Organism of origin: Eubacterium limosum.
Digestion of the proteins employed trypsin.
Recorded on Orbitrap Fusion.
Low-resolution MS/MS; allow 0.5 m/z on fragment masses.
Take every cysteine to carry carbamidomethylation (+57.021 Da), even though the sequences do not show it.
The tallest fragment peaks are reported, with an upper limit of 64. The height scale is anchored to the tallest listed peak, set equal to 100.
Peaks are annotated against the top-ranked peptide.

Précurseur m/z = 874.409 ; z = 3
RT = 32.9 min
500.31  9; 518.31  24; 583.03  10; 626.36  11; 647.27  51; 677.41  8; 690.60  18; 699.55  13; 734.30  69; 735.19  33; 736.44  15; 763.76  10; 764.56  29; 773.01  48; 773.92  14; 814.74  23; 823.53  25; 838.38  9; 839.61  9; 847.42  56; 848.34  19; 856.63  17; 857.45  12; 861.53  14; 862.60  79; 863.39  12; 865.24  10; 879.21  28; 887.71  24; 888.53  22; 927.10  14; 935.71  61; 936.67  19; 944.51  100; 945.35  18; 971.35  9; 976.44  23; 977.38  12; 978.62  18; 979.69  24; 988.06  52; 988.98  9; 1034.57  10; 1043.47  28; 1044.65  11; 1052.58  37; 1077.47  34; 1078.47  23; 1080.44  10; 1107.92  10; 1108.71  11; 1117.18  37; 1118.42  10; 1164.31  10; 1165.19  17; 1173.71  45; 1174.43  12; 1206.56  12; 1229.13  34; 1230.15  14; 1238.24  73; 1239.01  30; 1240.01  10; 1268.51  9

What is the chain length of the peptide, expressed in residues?
It contains 22 residues.

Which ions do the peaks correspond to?
518.31: y4 | 647.27: y5 | 677.41: y11^2+ | 734.30: y6 | 735.19: y6 iso1 | 773.01: b13^2+ | 823.53: b14^2+ | 838.38: b7 | 847.42: y7 | 848.34: y7 iso1 | 944.51: b16^2+ | 976.44: y8 | 977.38: y8 iso1 | 988.06: b17^2+ | 1043.47: b18-18^2+ | 1052.58: b18^2+ | 1077.47: y9 | 1078.47: y9 iso1 | 1080.44: b9 | 1117.18: b19^2+ | 1173.71: b20^2+ | 1206.56: y10 | 1229.13: b21-18^2+ | 1238.24: b21^2+ | 1268.51: b11

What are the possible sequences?
#1 ELEEVTHNQTSFETELSEELEK: 99%

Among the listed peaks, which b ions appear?
b7, b9, b11, b13, b14, b16, b17, b18, b19, b20 and b21.

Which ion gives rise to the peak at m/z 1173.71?
m/z: 1173.71 | Ion: b20^2+ | Description: the first 20 residues (ELEEVTHNQTSFETELSEEL), charge 2+

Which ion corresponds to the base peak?
m/z: 944.51 | Ion: b16^2+ | Description: the first 16 residues (ELEEVTHNQTSFETEL), charge 2+